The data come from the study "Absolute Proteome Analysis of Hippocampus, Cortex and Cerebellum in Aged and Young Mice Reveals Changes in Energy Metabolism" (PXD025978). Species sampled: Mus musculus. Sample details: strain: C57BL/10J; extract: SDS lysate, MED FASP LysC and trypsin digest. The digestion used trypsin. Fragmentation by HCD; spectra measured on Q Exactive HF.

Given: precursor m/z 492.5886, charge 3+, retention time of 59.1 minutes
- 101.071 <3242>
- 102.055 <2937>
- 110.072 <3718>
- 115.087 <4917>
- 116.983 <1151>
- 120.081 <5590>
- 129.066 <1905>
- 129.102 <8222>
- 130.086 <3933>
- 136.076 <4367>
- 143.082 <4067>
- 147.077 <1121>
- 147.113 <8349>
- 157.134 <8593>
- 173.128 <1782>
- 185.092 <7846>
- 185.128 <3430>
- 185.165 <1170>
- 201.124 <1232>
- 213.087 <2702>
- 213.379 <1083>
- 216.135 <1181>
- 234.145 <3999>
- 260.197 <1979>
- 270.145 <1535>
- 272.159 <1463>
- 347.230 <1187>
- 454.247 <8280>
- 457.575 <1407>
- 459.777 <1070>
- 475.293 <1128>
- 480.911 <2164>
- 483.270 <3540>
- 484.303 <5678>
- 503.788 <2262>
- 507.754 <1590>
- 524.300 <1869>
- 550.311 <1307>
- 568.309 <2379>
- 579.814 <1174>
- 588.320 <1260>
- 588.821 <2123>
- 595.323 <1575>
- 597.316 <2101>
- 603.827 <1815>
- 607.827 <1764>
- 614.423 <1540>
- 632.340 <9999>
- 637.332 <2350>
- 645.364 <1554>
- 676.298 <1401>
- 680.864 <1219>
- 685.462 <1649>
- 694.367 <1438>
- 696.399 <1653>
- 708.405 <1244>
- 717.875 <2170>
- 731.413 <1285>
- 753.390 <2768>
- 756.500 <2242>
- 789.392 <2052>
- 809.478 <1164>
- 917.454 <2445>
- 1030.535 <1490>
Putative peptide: DPGAEDRFIQISK
Confidence in the match: 99%
Theoretical neutral mass: 1474.7416 Da; Error: +1.6 ppm; Backbone bonds with an ion: 8 of 12; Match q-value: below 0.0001; Source protein: DnaJ homolog subfamily C member 16 (Dnajc16, Q80TN4); Taxon: Mus musculus; Neutral mass: 1474.744 Da; Order taken from the database: D6-Q10
Peak annotations: {"101.071": "imm. Q", "102.055": "imm. E", "120.081": "imm. F", "129.102": "y1-H2O", "130.086": "y1-NH3", "147.113": "y1", "185.092": "a2", "213.087": "b2", "216.135": "y2-H2O", "234.145": "y2", "347.230": "y3", "454.247": "y12+++", "503.788": "y8++", "568.309": "y9++", "603.827": "y10++", "632.340": "y11++", "680.864": "y12++"}